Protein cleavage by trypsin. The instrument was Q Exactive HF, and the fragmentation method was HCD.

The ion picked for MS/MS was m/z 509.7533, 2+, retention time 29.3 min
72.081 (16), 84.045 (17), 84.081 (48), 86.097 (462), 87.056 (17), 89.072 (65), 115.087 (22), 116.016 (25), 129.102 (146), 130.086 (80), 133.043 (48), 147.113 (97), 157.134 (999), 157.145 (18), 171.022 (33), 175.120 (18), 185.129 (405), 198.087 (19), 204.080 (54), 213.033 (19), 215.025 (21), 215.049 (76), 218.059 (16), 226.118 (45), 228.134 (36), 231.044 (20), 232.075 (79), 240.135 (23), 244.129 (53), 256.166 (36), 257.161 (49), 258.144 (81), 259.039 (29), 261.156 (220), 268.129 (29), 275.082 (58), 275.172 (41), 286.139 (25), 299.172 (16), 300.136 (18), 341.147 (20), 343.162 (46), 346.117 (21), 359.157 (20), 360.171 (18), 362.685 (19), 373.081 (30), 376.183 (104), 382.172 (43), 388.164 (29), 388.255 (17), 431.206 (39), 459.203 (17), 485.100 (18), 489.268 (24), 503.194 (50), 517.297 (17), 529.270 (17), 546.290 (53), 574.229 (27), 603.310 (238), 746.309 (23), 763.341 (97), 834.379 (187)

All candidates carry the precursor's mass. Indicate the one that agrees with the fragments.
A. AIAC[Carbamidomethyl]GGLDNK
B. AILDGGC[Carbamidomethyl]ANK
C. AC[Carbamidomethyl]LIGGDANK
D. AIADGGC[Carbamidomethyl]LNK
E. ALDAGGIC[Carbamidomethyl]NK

Answer: A

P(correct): 99%
Explained peaks:
84.081	imm. K-NH3
86.097	imm. L/I
87.056	imm. N
129.102	y1-H2O+
130.086	y1-NH3+
133.043	imm. C(cam)
147.113	y1+
157.134	a2+
185.129	b2+
204.080	AC[Carbamidomethyl]-CO internal
218.059	C[Carbamidomethyl]G internal
228.134	GGL internal
232.075	AC[Carbamidomethyl] internal
244.129	y2-NH3+
256.166	b3+
261.156	y2+
275.082	C[Carbamidomethyl]GG internal
286.139	GLD internal
343.162	LDN internal
346.117	AC[Carbamidomethyl]GG internal
359.157	y3-NH3+
376.183	y3+
382.172	y7++
388.164	C[Carbamidomethyl]GGL internal
489.268	y4+
546.290	y5+
603.310	y6+
746.309	y7-NH3+
763.341	y7+
834.379	y8+